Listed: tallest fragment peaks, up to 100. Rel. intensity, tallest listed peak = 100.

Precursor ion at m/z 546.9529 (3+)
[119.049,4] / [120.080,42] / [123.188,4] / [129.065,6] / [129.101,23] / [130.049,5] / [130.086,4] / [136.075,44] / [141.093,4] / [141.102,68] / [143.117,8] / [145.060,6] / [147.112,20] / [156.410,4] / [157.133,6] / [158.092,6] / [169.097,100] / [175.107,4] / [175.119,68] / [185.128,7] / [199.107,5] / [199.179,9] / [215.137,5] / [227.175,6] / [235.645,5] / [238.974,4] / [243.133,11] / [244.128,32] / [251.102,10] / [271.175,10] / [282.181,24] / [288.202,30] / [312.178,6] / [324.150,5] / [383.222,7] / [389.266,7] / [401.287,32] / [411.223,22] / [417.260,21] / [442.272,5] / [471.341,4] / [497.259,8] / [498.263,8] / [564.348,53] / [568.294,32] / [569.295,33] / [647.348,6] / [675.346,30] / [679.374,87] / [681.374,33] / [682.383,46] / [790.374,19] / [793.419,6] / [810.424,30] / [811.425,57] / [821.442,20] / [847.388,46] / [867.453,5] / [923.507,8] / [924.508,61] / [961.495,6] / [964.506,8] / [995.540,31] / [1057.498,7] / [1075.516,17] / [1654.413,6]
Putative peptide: RFLEEN[+0.9840]GLDYIIR (prob. 0.99)
PTMs: deamidation on N6 | Calculated mass: 1637.8413 Da | Intensity explained: 39%
Peak assignments: {"F immonium": 120.080, "Y immonium": 136.075, "y1-NH3": 158.092, "y1": 175.119, "y2-NH3": 271.175, "y2": 288.202, "a3": 389.266, "y3": 401.287, "b3": 417.260, "y4": 564.348, "a5": 647.348, "b5": 675.346, "y5": 679.374, "b6": 790.374, "b7": 847.388, "y8": 964.506, "b9-H2O": 1057.498, "b9": 1075.516}

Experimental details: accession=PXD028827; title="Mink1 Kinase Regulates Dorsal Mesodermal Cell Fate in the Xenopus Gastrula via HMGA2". The biological source of the sample is Xenopus tropicalis. Sample conditions: material: whole embryo lysate, soluble fraction; genotype: wild type; treatment: uninjected control; time: stage 10. Acquisition instrument: LTQ Orbitrap Elite.